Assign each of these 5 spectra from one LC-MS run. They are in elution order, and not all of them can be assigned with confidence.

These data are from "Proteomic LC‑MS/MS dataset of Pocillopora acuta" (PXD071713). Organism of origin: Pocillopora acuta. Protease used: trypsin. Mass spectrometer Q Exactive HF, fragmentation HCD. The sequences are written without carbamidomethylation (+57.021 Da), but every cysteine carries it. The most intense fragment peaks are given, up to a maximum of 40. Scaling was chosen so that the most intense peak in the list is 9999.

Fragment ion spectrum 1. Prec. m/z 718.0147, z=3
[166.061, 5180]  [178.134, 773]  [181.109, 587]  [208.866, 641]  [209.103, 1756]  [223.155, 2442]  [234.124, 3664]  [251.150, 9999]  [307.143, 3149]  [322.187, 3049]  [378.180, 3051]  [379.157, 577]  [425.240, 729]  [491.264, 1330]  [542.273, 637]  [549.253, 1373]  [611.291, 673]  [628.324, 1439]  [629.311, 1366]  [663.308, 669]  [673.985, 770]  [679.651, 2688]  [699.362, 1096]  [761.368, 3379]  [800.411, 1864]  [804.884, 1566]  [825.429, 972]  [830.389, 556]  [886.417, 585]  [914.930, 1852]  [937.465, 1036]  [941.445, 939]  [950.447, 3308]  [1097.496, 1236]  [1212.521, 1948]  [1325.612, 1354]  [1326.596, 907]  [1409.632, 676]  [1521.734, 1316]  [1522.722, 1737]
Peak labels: 307.143 (y2 +CK), 378.180 (y3 +A), 1521.734 (y13), 761.368 (y13^2+), 804.884 (y14^2+ +S), 542.273 (b5), 629.311 (b6 +S), 611.291 (b6-H2O)
Proposed peptides:
1. VTHGFSGADLTEICQRACK with an M+2 precursor | 0.50

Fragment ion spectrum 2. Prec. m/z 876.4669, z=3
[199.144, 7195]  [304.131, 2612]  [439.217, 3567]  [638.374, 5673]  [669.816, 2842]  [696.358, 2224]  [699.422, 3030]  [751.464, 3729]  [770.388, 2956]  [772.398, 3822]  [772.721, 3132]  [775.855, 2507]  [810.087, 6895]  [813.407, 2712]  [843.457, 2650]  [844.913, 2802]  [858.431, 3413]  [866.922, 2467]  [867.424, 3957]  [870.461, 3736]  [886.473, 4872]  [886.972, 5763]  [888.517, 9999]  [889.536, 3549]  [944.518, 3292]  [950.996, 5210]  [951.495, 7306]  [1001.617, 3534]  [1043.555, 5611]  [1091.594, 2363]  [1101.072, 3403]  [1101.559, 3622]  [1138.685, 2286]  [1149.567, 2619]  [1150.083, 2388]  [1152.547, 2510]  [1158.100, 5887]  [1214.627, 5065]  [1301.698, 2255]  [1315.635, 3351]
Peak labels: 638.374 (y6), 751.464 (y7 +I), 888.517 (y8 +H), 1001.617 (y9 +L), 1301.698 (y11 +YH), 886.473 (y16^2+), 950.996 (y17^2+ +E), 1043.555 (y19^2+ +GK), 1101.072 (y20^2+ +D), 1158.100 (y21^2+ +N), 772.398 (y21^3+), 1214.627 (y22^2+ +I), 810.087 (y22^3+), 199.144 (b2 +VV), 813.407 (b15^2+), 1149.567 (y21-NH3^2+), 951.495 (b10-H2O), 870.461 (precursor-NH3^3+), 886.972 (y16^2+ 13C)
Proposed peptides:
1. VVINDGKEGGQEVYHLHIHVLGGR with an M+1 precursor | 0.90
Cleavages seen: 11 of 23
Order not fixed by the main ion series: G6-K7, G9-V13, Y14-H15, H19-R24

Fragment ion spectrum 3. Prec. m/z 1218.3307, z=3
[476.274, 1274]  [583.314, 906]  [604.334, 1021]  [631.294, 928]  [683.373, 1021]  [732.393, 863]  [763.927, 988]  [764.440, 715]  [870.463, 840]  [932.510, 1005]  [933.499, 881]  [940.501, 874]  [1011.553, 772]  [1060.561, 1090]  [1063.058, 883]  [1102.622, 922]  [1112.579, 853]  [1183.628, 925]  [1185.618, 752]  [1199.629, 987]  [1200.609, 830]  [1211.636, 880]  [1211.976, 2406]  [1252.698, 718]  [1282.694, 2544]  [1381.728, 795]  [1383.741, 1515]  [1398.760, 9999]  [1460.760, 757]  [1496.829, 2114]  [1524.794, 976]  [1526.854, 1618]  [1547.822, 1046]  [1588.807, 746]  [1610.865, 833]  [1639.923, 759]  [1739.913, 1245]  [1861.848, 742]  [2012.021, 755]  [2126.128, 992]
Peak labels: 476.274 (y4), 604.334 (y5 +Q), 732.393 (y6 +Q), 932.510 (y8 +SL), 1060.561 (y9 +Q), 1398.760 (y12 +PQI), 1526.854 (y13 +K), 763.927 (y13^2+), 1639.923 (y14 +L), 631.294 (b6), 940.501 (b9 +PVI), 1011.553 (b10 +A), 1112.579 (b11 +T), 1183.628 (b12 +A), 1282.694 (b13 +V), 1383.741 (b14 +T), 1496.829 (b15 +I), 1610.865 (b16 +N), 1739.913 (b17 +E), 870.463 (b17^2+), 2012.021 (b20 +GSQ), 1063.058 (b21^2+ +L), 1381.728 (y12-NH3), 583.314 (b12-H2O^2+), 683.373 (b14-H2O^2+), 1211.636 (precursor-H2O^3+), 1211.976 (precursor-NH3^3+)
Proposed peptides:
1. ACGVSRPVIATAVTINEGSQLKPQIQSLQQSIEK with an M+2 precursor | 0.99
Cleavages seen: 18 of 33
From protein: Ribosomal protein eL8/eL30/eS12/Gadd45 domain-containing protein (PMEA_00026379, A0AAU9VUF8)
Order not fixed by the main ion series: A1-R6, P7-I9, G18-Q20, P23-I25, S27-L28, S31-K34

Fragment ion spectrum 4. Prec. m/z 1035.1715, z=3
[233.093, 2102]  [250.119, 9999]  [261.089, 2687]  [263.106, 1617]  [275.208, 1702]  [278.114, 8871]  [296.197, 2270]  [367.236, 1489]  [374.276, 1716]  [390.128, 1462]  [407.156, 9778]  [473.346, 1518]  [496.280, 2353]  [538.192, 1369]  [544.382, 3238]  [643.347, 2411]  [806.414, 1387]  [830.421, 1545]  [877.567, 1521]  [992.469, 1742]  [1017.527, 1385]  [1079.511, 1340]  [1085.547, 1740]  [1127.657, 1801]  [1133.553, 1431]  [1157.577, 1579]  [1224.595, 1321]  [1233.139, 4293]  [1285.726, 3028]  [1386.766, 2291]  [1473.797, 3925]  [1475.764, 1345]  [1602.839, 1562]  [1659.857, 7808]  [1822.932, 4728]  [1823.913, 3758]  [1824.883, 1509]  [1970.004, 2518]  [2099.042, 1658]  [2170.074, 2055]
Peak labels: 275.208 (y2 +KK), 374.276 (y3 +V), 473.346 (y4 +V), 544.382 (y5 +A), 877.567 (y8 +YAV), 1127.657 (y10 +SY), 1285.726 (y12 +GT), 1386.766 (y13 +T), 1473.797 (y14 +S), 1602.839 (y15 +E), 1659.857 (y16 +G), 830.421 (y16^2+), 1822.932 (y17 +Y), 1970.004 (y18 +F), 2099.042 (y19 +E), 2170.074 (y20 +A), 1085.547 (y20^2+), 1233.139 (y23^2+ +PVV), 278.114 (b2 +NY), 407.156 (b3 +E), 538.192 (b4 +M), 261.089 (b2-NH3), 390.128 (b3-NH3), 250.119 (a2), 296.197 (int PVV), 367.236 (int PVVA), 496.280 (int PVVAE), 643.347 (int PVVAEF)
Proposed peptides:
1. NYEMTPVVAEFYGESTGTSYYAVAVVKK | 0.75

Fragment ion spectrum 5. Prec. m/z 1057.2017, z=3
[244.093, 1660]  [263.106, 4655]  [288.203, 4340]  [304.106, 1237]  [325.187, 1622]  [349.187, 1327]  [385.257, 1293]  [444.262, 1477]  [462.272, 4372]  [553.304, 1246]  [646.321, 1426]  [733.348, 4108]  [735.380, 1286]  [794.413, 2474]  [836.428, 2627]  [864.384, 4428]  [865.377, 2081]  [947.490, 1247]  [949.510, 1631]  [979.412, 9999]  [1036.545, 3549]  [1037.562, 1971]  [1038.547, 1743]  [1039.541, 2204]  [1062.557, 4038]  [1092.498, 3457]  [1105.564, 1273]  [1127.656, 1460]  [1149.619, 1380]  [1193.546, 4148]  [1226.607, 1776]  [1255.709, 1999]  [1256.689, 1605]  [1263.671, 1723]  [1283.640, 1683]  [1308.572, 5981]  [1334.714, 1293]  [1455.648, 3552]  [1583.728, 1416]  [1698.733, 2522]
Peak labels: 288.203 (y2 +IR), 646.321 (y5 +END), 733.348 (y6 +S), 864.384 (y7 +M), 979.412 (y8 +D), 1092.498 (y9 +I), 1193.546 (y10 +T), 1308.572 (y11 +D), 1455.648 (y12 +F), 1583.728 (y13 +Q), 1698.733 (y14 +D), 349.187 (b3 +GYK), 462.272 (b4 +I), 1127.656 (b10), 1255.709 (b12 +GA), 1038.547 (b19^2+), 444.262 (b4-H2O), 244.093 (int EN)
Proposed peptides:
1. GYKIPVIENLGATLDQFDTIDMSENDIR with an M+2 precursor | 0.90
Cleavages seen: 15 of 27
Order not fixed by the main ion series: G1-K3, P5-L10, G11-A12, T13-L14, E24-D26, I27-R28